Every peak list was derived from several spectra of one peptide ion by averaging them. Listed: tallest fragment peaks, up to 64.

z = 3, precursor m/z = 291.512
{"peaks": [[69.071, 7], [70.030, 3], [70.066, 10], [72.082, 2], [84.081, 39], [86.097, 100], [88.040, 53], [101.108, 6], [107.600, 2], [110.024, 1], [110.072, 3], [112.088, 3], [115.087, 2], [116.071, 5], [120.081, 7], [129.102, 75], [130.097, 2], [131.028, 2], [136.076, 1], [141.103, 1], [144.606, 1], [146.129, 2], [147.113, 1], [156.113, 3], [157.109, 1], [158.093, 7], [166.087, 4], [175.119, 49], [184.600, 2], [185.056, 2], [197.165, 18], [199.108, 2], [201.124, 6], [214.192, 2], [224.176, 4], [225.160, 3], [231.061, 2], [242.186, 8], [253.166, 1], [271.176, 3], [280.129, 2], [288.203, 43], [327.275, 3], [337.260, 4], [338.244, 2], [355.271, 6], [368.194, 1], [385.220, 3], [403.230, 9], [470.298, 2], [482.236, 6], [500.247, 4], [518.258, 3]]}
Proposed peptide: KILDDLR - 99%
Molecular formula: C38H69N11O12
Calculated mass: 871.5127 Da
Backbone bonds with an ion: 5 of 6
Species: Escherichia coli
Order taken from the database: K1-I2
Peak assignments: 86.10 [imm L/I], 88.04 [imm D], 175.12 [y1], 288.20 [y2], 84.08 [imm K-NH3], 403.23 [y3], 242.19 [b2], 158.09 [y1-NH3], 355.27 [b3], 101.11 [a1], 224.18 [b2-H2O], 337.26 [b3-H2O], 500.25 [y4-H2O], 518.26 [y4], 112.09 [imm R-NH3], 271.18 [y2-NH3], 327.28 [a3], 225.16 [b2-NH3], 385.22 [y3-H2O], 214.19 [a2], 470.30 [b4], 231.06 [internal DD], 338.24 [b3-NH3], 157.11 [y1-H2O], 144.61 [y2++]

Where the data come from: The sample was taken from Escherichia coli. How were the ions fragmented? By HCD.